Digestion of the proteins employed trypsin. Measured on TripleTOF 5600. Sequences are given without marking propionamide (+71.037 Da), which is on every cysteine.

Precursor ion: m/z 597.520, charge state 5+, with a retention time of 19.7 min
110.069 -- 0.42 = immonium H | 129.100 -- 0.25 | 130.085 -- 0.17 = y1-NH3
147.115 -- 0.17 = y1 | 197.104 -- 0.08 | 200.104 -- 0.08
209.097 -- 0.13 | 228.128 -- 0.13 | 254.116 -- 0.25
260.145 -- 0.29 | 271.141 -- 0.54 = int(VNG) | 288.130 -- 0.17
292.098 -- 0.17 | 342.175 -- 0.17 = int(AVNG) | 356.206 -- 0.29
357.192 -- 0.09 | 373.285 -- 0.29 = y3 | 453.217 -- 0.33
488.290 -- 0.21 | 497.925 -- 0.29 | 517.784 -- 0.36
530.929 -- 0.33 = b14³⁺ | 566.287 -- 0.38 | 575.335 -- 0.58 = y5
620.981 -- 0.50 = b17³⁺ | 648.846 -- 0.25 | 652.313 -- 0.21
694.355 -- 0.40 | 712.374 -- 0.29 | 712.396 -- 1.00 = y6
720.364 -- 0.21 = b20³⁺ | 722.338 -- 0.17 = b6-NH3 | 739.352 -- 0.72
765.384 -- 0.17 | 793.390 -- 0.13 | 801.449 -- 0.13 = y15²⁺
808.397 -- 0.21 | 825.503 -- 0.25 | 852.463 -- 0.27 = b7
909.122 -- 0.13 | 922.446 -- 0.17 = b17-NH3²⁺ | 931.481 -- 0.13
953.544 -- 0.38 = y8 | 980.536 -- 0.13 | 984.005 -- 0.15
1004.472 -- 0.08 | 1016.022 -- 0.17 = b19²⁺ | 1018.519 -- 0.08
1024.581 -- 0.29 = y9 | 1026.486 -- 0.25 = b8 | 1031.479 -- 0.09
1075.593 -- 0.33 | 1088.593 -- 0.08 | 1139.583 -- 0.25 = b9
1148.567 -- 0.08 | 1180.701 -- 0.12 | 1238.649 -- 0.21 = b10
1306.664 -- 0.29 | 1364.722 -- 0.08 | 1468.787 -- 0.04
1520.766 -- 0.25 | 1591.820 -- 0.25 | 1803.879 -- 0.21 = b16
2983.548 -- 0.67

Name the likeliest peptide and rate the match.
RINM[+15.9949]AHLCIVGSHAVNGVAQIHSDILK
Match probability: 0.99

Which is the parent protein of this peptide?
Alpha-1,4 glucan phosphorylase (A0A8C4DX29), residues 439 to 465 (other genes whose proteins hold it: 9).